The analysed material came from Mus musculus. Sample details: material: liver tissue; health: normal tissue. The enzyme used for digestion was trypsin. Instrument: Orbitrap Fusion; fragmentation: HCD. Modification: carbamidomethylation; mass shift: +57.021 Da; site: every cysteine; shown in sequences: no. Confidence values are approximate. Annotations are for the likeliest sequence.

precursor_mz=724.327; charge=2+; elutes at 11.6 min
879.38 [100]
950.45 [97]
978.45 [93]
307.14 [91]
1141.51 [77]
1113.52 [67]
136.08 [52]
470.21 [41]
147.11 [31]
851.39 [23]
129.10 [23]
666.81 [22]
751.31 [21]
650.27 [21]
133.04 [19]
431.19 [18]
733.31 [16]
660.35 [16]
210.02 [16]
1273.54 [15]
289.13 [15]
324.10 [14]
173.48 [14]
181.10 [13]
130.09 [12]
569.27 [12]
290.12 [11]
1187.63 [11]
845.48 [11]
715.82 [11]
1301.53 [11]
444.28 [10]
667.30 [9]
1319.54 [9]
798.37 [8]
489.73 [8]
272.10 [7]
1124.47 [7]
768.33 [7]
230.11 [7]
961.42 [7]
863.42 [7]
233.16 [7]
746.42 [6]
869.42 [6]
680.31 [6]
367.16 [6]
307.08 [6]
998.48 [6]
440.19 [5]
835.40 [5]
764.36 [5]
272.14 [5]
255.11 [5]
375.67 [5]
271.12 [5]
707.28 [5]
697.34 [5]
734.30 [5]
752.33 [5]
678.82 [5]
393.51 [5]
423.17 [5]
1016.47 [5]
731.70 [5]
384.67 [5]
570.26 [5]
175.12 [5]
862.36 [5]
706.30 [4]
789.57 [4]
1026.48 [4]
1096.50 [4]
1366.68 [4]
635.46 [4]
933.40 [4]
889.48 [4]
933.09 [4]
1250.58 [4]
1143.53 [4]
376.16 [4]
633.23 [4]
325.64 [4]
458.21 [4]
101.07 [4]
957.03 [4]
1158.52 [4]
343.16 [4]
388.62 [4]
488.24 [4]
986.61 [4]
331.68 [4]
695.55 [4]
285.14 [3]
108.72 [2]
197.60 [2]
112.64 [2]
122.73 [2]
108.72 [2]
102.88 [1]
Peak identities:
147.11 y1 +K
307.14 y2 +C
470.21 y3 +Y
569.27 y4 +V
697.34 y5 +Q
798.37 y6 +T
869.42 y7 +A
1016.47 y8 +F
666.81 y10++ +RC
272.14 b2 +DR
650.27 b5 +CFA
325.64 b5++
751.31 b6 +T
376.16 b6++
879.38 b7 +Q
440.19 b7++
978.45 b8 +V
489.73 b8++
1141.51 b9 +Y
1301.53 b10 +C
129.10 y1-H2O
130.09 y1-NH3
289.13 y2-H2O
290.12 y2-NH3
680.31 y5-NH3
998.48 y8-H2O
1158.52 y9-H2O
255.11 b2-NH3
633.23 b5-NH3
733.31 b6-H2O
734.30 b6-NH3
367.16 b6-H2O++
862.36 b7-NH3
431.19 b7-H2O++
961.42 b8-NH3
1124.47 b9-NH3
851.39 a7
950.45 a8
1113.52 a9
1273.54 a10
715.82 prec-NH3++
230.11 int. TQ
324.10 int. YC
423.17 int. VYC
101.07 Q immonium
133.04 C(cam) immonium
136.08 Y immonium
Candidates, best first:
1) DRCFATQVYCK (prob. 99%)
PTMs: only the fixed ones | Chemical formula: C61H94N18O19S2 | Theoretical neutral mass: 1446.6384 Da | Matched intensity: 78% | Bonds covered: 10 of 10 | From protein: Uricase (Uox, P25688) | Stretches of unproven order: none